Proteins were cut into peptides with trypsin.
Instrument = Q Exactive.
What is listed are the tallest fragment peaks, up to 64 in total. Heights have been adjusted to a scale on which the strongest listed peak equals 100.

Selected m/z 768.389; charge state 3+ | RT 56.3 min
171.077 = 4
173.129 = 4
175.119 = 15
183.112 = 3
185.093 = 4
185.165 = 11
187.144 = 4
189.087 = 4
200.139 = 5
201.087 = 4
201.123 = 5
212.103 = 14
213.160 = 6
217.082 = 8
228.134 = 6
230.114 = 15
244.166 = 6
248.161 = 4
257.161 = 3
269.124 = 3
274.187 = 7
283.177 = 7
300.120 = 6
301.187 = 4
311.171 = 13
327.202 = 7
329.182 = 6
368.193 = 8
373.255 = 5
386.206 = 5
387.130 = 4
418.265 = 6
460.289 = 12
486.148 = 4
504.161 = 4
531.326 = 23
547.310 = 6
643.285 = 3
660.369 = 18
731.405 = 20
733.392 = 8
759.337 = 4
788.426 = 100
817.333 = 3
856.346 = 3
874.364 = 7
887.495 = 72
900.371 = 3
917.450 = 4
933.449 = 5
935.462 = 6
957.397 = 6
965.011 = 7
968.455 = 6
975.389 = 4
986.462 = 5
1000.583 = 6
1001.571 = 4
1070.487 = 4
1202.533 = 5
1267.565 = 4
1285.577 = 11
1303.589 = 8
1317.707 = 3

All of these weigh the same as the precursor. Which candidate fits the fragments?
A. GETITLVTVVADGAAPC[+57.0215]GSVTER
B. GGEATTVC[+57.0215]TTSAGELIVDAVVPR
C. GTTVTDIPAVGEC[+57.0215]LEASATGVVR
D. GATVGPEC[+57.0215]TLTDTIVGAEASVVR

GATVGPEC[+57.0215]TLTDTIVGAEASVVR, listed as D. b and y ions with a match: 1 for A, 1 for B, 4 for C and 17 for D.

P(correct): 0.99
Annotated peaks: {"173.129": "internal-TV-CO", "175.119": "y1", "183.112": "internal-TV-H2O", "185.165": "internal-IV-CO", "189.087": "internal-TD-CO", "201.087": "internal-AE", "201.123": "internal-TV", "212.103": "b3-H2O", "213.160": "internal-IV", "217.082": "internal-TD", "228.134": "internal-VGA", "230.114": "b3", "257.161": "y2-NH3", "274.187": "y2", "301.187": "a4", "311.171": "b4-H2O", "329.182": "b4", "368.193": "b5-H2O", "373.255": "y3", "386.206": "b5", "460.289": "y4", "531.326": "y5", "660.369": "y6", "731.405": "y7", "788.426": "y8", "887.495": "y9", "968.455": "b10-H2O", "986.462": "b10", "1000.583": "y10", "1202.533": "b12", "1285.577": "b13-H2O", "1303.589": "b13", "1317.707": "y13"}